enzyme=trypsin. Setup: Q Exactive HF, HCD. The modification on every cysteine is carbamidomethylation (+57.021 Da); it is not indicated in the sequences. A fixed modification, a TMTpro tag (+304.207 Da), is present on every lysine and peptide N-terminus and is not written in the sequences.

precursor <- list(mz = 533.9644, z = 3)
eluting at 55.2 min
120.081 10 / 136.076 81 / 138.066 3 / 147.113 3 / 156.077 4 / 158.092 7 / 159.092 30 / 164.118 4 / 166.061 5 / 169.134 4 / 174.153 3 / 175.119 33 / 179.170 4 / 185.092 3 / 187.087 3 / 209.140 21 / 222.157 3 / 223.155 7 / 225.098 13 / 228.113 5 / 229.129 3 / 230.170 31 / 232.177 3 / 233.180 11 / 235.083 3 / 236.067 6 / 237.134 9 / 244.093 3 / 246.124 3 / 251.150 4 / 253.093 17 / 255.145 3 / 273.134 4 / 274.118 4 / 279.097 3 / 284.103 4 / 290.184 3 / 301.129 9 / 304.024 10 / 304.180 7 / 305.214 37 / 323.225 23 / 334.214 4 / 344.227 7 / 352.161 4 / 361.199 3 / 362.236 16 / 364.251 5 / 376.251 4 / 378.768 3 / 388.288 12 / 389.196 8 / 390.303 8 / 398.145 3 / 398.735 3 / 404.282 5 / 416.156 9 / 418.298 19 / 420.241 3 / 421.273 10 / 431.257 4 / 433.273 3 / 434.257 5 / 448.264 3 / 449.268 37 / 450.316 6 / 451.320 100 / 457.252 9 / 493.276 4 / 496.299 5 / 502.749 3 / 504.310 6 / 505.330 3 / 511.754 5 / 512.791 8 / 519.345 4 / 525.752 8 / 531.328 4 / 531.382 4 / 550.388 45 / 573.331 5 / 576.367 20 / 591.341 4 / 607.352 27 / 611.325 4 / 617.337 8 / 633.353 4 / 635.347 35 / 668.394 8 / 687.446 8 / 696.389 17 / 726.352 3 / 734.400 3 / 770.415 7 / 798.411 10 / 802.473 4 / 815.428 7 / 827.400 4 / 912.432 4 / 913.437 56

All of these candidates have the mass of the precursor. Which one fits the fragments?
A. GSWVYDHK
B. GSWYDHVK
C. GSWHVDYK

Candidate B, GSWYDHVK. Matches (b and y ions) = 4 for A, 11 for B and 4 for C.

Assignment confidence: 0.99
Peak assignments:
451.320 y1+
550.388 y2+
687.446 y3+
344.227 y3++
802.473 y4+
362.236 b1+
449.268 b2+
635.347 b3+
798.411 b4+
913.437 b5+
525.752 b6++
431.257 b2-H2O+
617.337 b3-H2O+
421.273 a2+
607.352 a3+
770.415 a4+
209.140 HV-CO internal
225.098 DH-CO internal
237.134 HV internal
246.124 SW-CO internal
253.093 DH internal
274.118 SW internal
279.097 YD internal
352.161 DHV internal
416.156 YDH internal
136.076 Y immonium
159.092 W immonium
305.214 intact tag